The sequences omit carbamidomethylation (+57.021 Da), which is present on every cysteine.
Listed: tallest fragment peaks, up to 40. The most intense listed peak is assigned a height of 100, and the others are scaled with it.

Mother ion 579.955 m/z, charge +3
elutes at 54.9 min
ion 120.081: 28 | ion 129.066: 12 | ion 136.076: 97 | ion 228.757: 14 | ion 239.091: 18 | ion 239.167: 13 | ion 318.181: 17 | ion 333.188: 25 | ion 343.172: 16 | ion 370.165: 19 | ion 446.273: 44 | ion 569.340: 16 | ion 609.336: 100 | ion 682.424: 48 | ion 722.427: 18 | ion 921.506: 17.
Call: IGEAEDMAGAAIYLASR
Assignment confidence: probable, 90%
Modified residues: none
Molecular formula: C74H120N20O26S
Intensity explained: 59%
Bond coverage: 4 of 16
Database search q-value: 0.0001
Protein match: D-xylose 1-dehydrogenase (CCNA_01642, A0A0H3C8G0)
Protein positions: 219-235
Species: Caulobacter vibrioides
Residues the ladder does not order: I1-A11, A15-R17
Annotation:
ion 120.081: 28 (n/a) | ion 129.066: 12 (int AG) | ion 136.076: 97 (Imm-Y) | ion 228.757: 14 (n/a) | ion 239.091: 18 (n/a) | ion 239.167: 13 (n/a) | ion 318.181: 17 (n/a) | ion 333.188: 25 (y(3)) | ion 343.172: 16 (n/a) | ion 370.165: 19 (n/a) | ion 446.273: 44 (y(4)) | ion 569.340: 16 (n/a) | ion 609.336: 100 (y(5)) | ion 682.424: 48 (n/a) | ion 722.427: 18 (y(6)) | ion 921.506: 17 (n/a).

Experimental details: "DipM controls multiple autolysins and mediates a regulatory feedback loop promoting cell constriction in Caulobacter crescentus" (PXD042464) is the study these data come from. This one is from Caulobacter vibrioides. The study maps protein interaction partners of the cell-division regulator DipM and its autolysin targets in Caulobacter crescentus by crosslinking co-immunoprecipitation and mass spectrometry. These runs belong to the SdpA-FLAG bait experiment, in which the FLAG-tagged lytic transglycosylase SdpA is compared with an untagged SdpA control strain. The sample: strain: NA1000 derivative; material: cells; extract: anti-FLAG co-immunoprecipitation after formaldehyde crosslinking. Peptides were produced with trypsin as the protease. The spectra come from Q Exactive Plus, and fragmentation was by HCD.